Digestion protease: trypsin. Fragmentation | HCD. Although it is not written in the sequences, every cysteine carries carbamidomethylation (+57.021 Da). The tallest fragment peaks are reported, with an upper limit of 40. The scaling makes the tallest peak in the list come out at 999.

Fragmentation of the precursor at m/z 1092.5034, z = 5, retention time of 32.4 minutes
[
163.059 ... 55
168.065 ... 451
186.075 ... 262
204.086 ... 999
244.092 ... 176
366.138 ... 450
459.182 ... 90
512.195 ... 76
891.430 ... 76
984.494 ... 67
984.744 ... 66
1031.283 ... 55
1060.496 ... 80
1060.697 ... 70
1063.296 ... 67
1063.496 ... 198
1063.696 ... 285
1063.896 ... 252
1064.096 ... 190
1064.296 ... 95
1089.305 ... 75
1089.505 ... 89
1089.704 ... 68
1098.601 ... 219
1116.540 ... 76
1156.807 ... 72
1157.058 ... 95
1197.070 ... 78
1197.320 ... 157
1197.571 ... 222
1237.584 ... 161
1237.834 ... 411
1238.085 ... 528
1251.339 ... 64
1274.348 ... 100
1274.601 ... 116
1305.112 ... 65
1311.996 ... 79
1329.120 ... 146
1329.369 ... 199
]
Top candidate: unknown